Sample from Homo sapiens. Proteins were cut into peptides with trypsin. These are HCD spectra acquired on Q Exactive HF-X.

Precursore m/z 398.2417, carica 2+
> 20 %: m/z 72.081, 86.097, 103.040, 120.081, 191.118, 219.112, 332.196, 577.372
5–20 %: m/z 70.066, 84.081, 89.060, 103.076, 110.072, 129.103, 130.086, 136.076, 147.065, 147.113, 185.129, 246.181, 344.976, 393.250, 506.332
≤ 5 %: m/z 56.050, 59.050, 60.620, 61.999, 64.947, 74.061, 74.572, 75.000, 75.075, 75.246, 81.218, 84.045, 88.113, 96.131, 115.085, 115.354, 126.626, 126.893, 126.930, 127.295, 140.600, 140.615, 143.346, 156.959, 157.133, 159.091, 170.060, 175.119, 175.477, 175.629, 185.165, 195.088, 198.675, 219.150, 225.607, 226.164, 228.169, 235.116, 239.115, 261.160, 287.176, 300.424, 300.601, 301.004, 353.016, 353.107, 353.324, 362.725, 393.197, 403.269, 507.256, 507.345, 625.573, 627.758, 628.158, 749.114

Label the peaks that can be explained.
72.081: imm. V, 84.081: imm. K-NH3, 86.097: imm. L/I, 120.081: imm. F, 129.103: y1-H2O, 130.086: y1-NH3, 147.113: y1, 157.133: AL-CO internal, 185.129: AL internal, 191.118: a2, 219.112: b2, 228.169: y2-H2O, 246.181: y2, 261.160: LF internal, 332.196: FAL internal, 362.725: y6 2+, 393.250: y3, 506.332: y4, 577.372: y5

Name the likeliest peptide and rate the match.
AFALFVK [99%]